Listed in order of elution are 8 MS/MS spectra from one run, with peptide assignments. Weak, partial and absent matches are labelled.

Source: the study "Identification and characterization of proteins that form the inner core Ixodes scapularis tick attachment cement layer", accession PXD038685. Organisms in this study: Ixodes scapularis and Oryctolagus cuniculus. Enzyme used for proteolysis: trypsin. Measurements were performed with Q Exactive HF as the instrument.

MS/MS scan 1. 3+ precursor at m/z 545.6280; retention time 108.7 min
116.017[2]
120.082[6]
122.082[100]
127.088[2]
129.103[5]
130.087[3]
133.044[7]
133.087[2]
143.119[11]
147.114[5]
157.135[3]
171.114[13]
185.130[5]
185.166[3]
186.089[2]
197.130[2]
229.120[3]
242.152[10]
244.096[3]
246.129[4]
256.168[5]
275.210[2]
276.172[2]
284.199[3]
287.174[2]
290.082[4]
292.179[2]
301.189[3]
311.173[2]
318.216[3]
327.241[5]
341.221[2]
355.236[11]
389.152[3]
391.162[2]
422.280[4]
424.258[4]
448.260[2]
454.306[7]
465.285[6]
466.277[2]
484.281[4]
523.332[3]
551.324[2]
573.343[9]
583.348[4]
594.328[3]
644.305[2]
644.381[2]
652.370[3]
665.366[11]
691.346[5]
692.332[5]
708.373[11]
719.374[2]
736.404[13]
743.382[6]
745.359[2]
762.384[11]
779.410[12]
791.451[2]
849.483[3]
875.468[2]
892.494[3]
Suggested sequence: VAALVEC(cam)IANEFK(carb)K (0.90)
Formula: C72H119N19O22S; Error: +7.6 ppm; Residues the ladder does not order: V1-A2
Marked peaks: 147.114: y1, 318.216: y2, 465.285: y3, 594.328: y4, 708.373: y5, 779.410: y6, 892.494: y7, 171.114: b2, 242.152: b3, 355.236: b4, 454.306: b5, 583.348: b6, 743.382: b7, 129.103: y1-H2O, 130.087: y1-NH3, 301.189: y2-NH3, 448.260: y3-NH3, 691.346: y5-NH3, 762.384: y6-NH3, 875.468: y7-NH3, 143.119: a2, 327.241: a4, 256.168: AAL internal, 284.199: ALV internal, 389.152: VEC(cam) internal, 391.162: NEF internal, 120.082: immonium F, 133.044: immonium C(cam)

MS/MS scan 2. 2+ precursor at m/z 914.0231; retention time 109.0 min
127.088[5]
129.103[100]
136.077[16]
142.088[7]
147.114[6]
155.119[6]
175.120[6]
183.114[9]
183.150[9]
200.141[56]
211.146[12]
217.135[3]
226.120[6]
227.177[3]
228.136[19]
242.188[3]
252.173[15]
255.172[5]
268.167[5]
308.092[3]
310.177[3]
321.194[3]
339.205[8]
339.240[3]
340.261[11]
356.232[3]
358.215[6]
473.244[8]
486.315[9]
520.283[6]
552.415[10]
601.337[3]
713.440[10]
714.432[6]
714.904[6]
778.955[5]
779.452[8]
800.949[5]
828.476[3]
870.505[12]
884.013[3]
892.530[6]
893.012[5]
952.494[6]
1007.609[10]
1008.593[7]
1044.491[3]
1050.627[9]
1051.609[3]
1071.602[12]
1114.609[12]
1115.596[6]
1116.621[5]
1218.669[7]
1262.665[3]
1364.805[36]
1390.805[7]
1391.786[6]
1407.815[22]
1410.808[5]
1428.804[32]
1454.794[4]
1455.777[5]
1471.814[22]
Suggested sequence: not identified

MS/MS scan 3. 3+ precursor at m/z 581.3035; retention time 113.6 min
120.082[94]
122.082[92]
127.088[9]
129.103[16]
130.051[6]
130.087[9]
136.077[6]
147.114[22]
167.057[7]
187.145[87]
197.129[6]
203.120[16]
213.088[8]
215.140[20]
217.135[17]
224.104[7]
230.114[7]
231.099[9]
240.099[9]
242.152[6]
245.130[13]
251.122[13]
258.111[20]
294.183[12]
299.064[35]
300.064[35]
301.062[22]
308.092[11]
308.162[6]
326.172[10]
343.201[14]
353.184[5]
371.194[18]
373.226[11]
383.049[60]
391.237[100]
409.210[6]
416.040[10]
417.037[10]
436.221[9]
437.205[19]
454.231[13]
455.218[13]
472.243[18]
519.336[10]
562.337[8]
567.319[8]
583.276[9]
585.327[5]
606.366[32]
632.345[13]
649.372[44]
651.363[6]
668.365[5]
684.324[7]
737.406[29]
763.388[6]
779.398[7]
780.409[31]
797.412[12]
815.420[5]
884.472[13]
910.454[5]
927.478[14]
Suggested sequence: TIQELTEFMSK(carb)PFK (0.90)
Formula: C79H124N18O24S; Error: +7.5 ppm; Residues the ladder does not order: T1-I2, T6-E7
Marked peaks: 147.114: y1, 294.183: y2, 391.237: y3, 562.337: y4, 649.372: y5, 780.409: y6, 927.478: y7, 215.140: b2, 343.201: b3, 472.243: b4, 585.327: b5, 815.420: b7, 129.103: y1-H2O, 130.087: y1-NH3, 373.226: y3-H2O, 632.345: y5-NH3, 763.388: y6-NH3, 910.454: y7-NH3, 197.129: b2-H2O, 326.172: b3-NH3, 454.231: b4-H2O, 455.218: b4-NH3, 567.319: b5-H2O, 668.365: b6-H2O, 797.412: b7-H2O, 187.145: a2, 213.088: TE-H2O internal, 217.135: PF-CO internal, 230.114: QE-CO internal, 231.099: TE internal, 240.099: QE-H2O internal, 242.152: IQ internal, 245.130: PF internal, 258.111: QE internal, 353.184: IQE-H2O internal, 371.194: IQE internal, 120.082: immonium F

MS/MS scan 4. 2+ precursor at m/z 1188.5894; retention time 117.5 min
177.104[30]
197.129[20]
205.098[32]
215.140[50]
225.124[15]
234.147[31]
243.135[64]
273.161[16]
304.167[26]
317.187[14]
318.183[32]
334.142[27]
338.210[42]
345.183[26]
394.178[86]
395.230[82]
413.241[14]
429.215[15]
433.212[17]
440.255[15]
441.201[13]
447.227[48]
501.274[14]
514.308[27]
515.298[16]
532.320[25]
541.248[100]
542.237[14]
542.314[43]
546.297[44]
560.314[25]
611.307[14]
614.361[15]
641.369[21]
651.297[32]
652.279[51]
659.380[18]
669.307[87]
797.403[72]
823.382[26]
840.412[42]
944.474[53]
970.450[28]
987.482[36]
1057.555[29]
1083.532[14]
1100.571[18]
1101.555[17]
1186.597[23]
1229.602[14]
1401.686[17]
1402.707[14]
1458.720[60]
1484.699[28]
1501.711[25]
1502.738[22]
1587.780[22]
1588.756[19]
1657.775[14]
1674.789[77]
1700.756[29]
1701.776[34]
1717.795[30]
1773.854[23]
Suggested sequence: ELIGFVSEGSQELFK(carb)QFC(cam)SK (0.85)
Formula: C106H162N26O34S; Error: +7.4 ppm; Residues the ladder does not order: E1-L2, I3-G4, S7-E8, G9-Q11, S19-K20
Marked peaks: 234.147: y2, 394.178: y3, 541.248: y4, 669.307: y5, 840.412: y6, 987.482: y7, 1100.571: y8, 1229.602: y9, 1501.711: y12, 1717.795: y14, 243.135: b2, 413.241: b4, 560.314: b5, 659.380: b6, 651.297: y5-H2O, 652.279: y5-NH3, 823.382: y6-NH3, 970.450: y7-NH3, 1083.532: y8-NH3, 1484.699: y12-NH3, 1700.756: y14-NH3, 225.124: b2-H2O, 338.210: b3-H2O, 395.230: b4-H2O, 641.369: b6-H2O, 215.140: a2, 532.320: a5, 177.104: GF-CO internal, 205.098: GF internal, 304.167: GFV internal, 318.183: IGF internal

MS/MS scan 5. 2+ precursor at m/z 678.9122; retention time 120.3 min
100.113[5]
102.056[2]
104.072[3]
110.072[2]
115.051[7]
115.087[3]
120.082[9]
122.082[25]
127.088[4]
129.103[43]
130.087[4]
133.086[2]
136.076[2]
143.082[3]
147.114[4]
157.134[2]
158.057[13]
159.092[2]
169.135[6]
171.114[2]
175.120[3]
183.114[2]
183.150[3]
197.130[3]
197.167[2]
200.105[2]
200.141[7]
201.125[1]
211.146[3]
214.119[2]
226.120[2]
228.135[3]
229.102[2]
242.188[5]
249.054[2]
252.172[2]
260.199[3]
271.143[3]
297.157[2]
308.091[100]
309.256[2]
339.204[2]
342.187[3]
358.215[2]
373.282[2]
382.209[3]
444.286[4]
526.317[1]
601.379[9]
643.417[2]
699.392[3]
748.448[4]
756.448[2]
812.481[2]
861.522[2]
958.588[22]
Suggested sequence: (carb)-NLKPLFPMLLK (0.85)
Formula: C65H109N15O14S; Error: +7.3 ppm; Residues the ladder does not order: P4-L5, P7-M8
Marked peaks: 147.114: y1, 260.199: y2, 373.282: y3, 601.379: y5, 748.448: y6, 958.588: y8, 158.057: b1, 271.143: b2, 756.448: b6, 129.103: y1-H2O, 130.087: y1-NH3, 242.188: y2-H2O, 382.209: b3-NH3, 342.187: PML internal, 358.215: PLF internal, 699.392: PLFPML internal, 120.082: immonium F

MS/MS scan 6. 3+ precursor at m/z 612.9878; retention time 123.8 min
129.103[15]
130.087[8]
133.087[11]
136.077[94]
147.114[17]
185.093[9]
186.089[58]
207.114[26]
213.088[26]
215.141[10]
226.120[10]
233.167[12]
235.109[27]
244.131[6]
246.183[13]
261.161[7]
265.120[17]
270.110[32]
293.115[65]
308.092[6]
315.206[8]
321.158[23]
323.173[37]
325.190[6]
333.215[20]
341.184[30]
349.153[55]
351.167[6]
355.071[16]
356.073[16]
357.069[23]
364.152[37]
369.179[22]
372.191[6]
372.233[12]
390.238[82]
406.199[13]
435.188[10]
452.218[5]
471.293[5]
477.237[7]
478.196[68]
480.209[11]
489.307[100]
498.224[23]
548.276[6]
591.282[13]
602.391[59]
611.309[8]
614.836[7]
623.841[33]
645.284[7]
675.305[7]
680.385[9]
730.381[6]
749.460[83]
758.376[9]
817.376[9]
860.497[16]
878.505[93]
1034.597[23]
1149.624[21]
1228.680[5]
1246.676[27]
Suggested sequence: (carb)-AAYELPDGVEFLVGSVK (0.85)
Formula: C84H129N19O27; Error: +6.0 ppm; Residues the ladder does not order: A1-A2, G8-V9
Marked peaks: 147.114: y1, 246.183: y2, 333.215: y3, 390.238: y4, 489.307: y5, 602.391: y6, 749.460: y7, 878.505: y8, 1034.597: y10, 1149.624: y11, 1246.676: y12, 623.841: y12++, 680.385: y13++, 186.089: b2, 349.153: b3, 478.196: b4, 591.282: b5, 129.103: y1-H2O, 130.087: y1-NH3, 315.206: y3-H2O, 471.293: y5-H2O, 860.497: y8-H2O, 614.836: y12-H2O++, 321.158: a3, 185.093: PD-CO internal, 207.114: AY-CO internal, 213.088: PD internal, 226.120: VGS-H2O internal, 233.167: FL-CO internal, 235.109: AY internal, 244.131: VGS internal, 261.161: FL internal, 265.120: YE-CO internal, 270.110: PDG internal, 293.115: YE internal, 364.152: AYE internal, 369.179: PDGV internal, 406.199: YEL internal, 477.237: AYEL internal, 498.224: PDGVE internal, 136.077: immonium Y

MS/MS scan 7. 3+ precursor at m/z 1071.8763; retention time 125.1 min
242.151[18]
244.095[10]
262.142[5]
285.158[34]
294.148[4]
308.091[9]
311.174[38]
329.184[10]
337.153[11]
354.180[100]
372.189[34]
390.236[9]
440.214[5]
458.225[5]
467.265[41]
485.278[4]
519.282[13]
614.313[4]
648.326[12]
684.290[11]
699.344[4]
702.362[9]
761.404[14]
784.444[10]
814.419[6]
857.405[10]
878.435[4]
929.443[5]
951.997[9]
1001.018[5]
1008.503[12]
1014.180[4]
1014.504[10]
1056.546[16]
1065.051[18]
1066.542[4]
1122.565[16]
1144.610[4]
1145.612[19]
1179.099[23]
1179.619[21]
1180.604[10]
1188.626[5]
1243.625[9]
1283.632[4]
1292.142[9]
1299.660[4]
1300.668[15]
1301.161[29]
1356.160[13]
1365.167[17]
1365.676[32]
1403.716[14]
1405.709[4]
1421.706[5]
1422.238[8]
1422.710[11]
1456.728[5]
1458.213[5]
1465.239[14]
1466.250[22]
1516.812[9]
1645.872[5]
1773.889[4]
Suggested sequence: (carb)-IQSIENELDQVQEQLSQANNKLEEKDK (0.90)
Formula: C133H221N39O53; Error: +8.5 ppm; Residues the ladder does not order: I1-Q2, V11-Q12, E13-Q14, S16-Q17, A18-K21, D26-K27
Marked peaks: 262.142: y2, 390.236: y3, 519.282: y4, 648.326: y5, 761.404: y6, 1188.626: y10, 1403.716: y12, 702.362: y12++, 1516.812: y13, 1773.889: y15, 1001.018: y17++, 1065.051: y18++, 1122.565: y19++, 1179.099: y20++, 1243.625: y21++, 1300.668: y22++, 1365.167: y23++, 1421.706: y24++, 1465.239: y25++, 285.158: b2, 372.189: b3, 485.278: b4, 614.313: b5, 857.405: b7, 1283.632: b22++, 1299.660: y11-NH3, 814.419: y14-NH3++, 878.435: y15-H2O++, 1056.546: y18-NH3++, 1292.142: y22-NH3++, 1356.160: y23-H2O++, 1456.728: y25-NH3++, 354.180: b3-H2O, 467.265: b4-H2O, 1422.710: b12-H2O, 242.151: QL internal, 244.095: EN internal, 311.174: QSI-H2O internal, 329.184: QSI internal, 458.225: QSIE internal, 1301.161: y22++ isotope, 1365.676: y23++ isotope

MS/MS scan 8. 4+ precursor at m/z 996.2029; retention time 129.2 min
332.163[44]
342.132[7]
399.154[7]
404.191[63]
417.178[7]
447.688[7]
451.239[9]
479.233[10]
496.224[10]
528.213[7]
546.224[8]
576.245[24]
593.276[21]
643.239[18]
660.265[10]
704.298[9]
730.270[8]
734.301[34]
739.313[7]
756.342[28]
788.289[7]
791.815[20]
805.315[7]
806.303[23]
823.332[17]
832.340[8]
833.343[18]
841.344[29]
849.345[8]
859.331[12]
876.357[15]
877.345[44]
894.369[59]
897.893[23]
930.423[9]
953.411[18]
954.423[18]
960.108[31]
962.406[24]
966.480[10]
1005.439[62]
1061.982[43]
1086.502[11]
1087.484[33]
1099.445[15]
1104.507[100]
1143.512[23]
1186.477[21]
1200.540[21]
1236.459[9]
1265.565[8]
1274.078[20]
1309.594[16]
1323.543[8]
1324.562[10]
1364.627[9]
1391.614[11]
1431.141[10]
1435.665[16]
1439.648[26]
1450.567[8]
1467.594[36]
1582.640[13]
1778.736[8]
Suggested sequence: FGPDENYAPIPYAFNYLSQLVDGSHSHEEQGDGN(deam)GR (0.90)
Formula: C175H245N47O61; Error: +7.8 ppm; Residues the ladder does not order: F1-D4, P9-I10, P11-Y12, S18-Q19, G23-S24, H27-E28, G31-D32, G33-R36
Marked peaks: 404.191: y4, 576.245: y6, 704.298: y7, 833.343: y8, 1099.445: y10, 1186.477: y11, 1323.543: y12, 1467.594: y14, 734.301: y14++, 791.815: y15++, 528.213: y15+++, 841.344: y16++, 897.893: y17++, 1005.439: y19++, 1061.982: y20++, 1143.512: y21++, 1200.540: y22++, 1274.078: y23++, 1309.594: y24++, 1439.648: y26++, 960.108: y26+++, 417.178: b4, 546.224: b5, 660.265: b6, 823.332: b7, 894.369: b8, 1104.507: b10, 1364.627: b12, 1435.665: b13, 1450.567: y14-NH3, 832.340: y16-H2O++, 953.411: y18-NH3++, 1265.565: y23-NH3++, 1431.141: y26-NH3++, 643.239: b6-NH3, 805.315: b7-H2O, 806.303: b7-NH3, 876.357: b8-H2O, 877.345: b8-NH3, 1086.502: b10-H2O, 1087.484: b10-NH3, 332.163: YAP internal, 342.132: PDE internal, 399.154: GPDE internal, 479.233: PYAF internal, 496.224: YAFN internal, 593.276: PYAFN internal, 756.342: PYAFNY internal